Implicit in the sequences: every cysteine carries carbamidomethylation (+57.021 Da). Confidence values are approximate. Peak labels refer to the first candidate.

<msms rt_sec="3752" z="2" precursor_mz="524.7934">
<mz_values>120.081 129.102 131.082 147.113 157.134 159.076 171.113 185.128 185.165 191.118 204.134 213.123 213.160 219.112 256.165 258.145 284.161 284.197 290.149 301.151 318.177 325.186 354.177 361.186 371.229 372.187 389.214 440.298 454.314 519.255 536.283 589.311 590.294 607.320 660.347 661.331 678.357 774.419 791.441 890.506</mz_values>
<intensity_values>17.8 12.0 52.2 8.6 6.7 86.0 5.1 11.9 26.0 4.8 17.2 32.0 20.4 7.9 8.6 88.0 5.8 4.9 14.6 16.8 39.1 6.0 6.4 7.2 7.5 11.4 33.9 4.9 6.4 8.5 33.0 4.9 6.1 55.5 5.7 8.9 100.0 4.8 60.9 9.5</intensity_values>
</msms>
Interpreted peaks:
- y1 +K, 147.11
- y2 +G, 204.13
- y3 +N, 318.18
- y4 +A, 389.21
- y5 +F, 536.28
- y6 +A, 607.32
- y7 +A, 678.36
- y8 +L, 791.44
- y9 +V, 890.51
- b2 +SA, 159.08
- b3 +V, 258.15
- b4 +L, 371.23
- y1-H2O, 129.10
- y3-NH3, 301.15
- y4-NH3, 372.19
- y5-NH3, 519.26
- y6-NH3, 590.29
- y7-NH3, 661.33
- y8-NH3, 774.42
- a2, 131.08
- internal-LA-CO, 157.13
- internal-AV, 171.11
- internal-LA, 185.13
- internal-VL-CO, 185.17
- internal-AF-CO, 191.12
- internal-VL, 213.16
- internal-AF, 219.11
- internal-LAA, 256.17
- internal-AVL, 284.20
- internal-AAF, 290.15
- internal-AAFA, 361.19
- immonium F, 120.08
Best match: SAVLAAFANGK (high, 99%)
PTMs: none | Backbone bonds with an ion: 9 of 10 | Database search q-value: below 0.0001 | Protein match: Actin-like protein 6A isoform X1 (LOC113499955, A0A7E5W841) | Taxon: Trichoplusia ni | Neutral mass: 1047.572 Da | Residues the ladder does not order: S1-A2

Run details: The biological material was derived from Trichoplusia ni. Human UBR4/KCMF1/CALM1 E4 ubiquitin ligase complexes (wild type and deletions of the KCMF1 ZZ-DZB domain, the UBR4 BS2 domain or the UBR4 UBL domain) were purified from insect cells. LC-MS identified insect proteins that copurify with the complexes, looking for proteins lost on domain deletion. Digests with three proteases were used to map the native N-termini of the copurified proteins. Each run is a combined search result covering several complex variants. Sample conditions: strain: High Five cells; material: purified recombinant human UBR4/KCMF1/CALM1 complex with copurified insect proteins; extract: HisTrap affinity and size-exclusion purification. The protein sample was treated with trypsin for digestion. Instrument: Orbitrap Exploris 480, HCD.